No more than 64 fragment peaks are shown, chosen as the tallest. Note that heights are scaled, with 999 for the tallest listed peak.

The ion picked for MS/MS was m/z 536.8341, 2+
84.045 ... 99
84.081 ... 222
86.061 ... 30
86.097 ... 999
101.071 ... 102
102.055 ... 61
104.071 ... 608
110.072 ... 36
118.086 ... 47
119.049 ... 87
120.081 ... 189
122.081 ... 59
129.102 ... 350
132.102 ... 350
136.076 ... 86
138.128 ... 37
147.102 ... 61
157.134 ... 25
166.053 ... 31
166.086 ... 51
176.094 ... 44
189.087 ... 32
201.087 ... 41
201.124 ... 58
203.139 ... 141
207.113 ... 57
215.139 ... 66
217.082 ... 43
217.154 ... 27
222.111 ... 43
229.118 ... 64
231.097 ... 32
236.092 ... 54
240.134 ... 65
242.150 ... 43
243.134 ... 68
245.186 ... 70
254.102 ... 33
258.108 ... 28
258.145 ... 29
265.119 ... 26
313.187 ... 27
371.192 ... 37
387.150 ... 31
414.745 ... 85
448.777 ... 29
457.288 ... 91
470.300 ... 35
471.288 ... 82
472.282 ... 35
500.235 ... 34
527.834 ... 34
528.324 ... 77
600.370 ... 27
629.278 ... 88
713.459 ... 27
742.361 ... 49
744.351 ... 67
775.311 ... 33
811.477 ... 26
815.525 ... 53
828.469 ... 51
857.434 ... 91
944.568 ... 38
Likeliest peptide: KETLKIDIL (prob. 99%)
PTMs: none
Precursor error: -0.3 ppm
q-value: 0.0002
Organism: Homo sapiens
Observed mass: 1071.654 Da
Residues whose order the peaks leave open: T3-L4
Identified fragments:
84.045 ... 99 "imm(E-H2O)"
84.081 ... 222 "imm(K-NH3)"
86.061 ... 30 "unknown"
86.097 ... 999 "imm(L/I)"
101.071 ... 102 "unknown"
102.055 ... 61 "imm(E)"
104.071 ... 608 "unknown"
110.072 ... 36 "unknown"
118.086 ... 47 "unknown"
119.049 ... 87 "unknown"
120.081 ... 189 "unknown"
122.081 ... 59 "unknown"
129.102 ... 350 "unknown"
132.102 ... 350 "y(1)"
136.076 ... 86 "unknown"
138.128 ... 37 "unknown"
147.102 ... 61 "unknown"
157.134 ... 25 "unknown"
166.053 ... 31 "unknown"
166.086 ... 51 "unknown"
176.094 ... 44 "unknown"
189.087 ... 32 "unknown"
201.087 ... 41 "unknown"
201.124 ... 58 "unknown"
203.139 ... 141 "unknown"
207.113 ... 57 "unknown"
215.139 ... 66 "unknown"
217.082 ... 43 "unknown"
217.154 ... 27 "unknown"
222.111 ... 43 "unknown"
229.118 ... 64 "unknown"
231.097 ... 32 "unknown"
236.092 ... 54 "unknown"
240.134 ... 65 "b(2)-H2O"
242.150 ... 43 "unknown"
243.134 ... 68 "unknown"
245.186 ... 70 "y(2)"
254.102 ... 33 "unknown"
258.108 ... 28 "unknown"
258.145 ... 29 "b(2)"
265.119 ... 26 "unknown"
313.187 ... 27 "unknown"
371.192 ... 37 "unknown"
387.150 ... 31 "unknown"
414.745 ... 85 "b(7)++"
448.777 ... 29 "unknown"
457.288 ... 91 "unknown"
470.300 ... 35 "internal LKID"
471.288 ... 82 "b(8)++"
472.282 ... 35 "b(4)"
500.235 ... 34 "unknown"
527.834 ... 34 "p-H2O++"
528.324 ... 77 "p-NH3++"
600.370 ... 27 "b(5)"
629.278 ... 88 "unknown"
713.459 ... 27 "b(6)"
742.361 ... 49 "unknown"
744.351 ... 67 "unknown"
775.311 ... 33 "unknown"
811.477 ... 26 "unknown"
815.525 ... 53 "y(7)"
828.469 ... 51 "unknown"
857.434 ... 91 "unknown"
944.568 ... 38 "y(8)"

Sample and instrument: Origin (species): Homo sapiens. Sample conditions: strain: HMy2.C1R transfected with HLA-B*40:02; material: B lymphoblastoid cells; extract: HLA class I-bound peptides (W6/32 immunoaffinity, acid elution). The peptides were measured without protease digestion. Mass spectrometer: Q Exactive. Fragmentation method: HCD.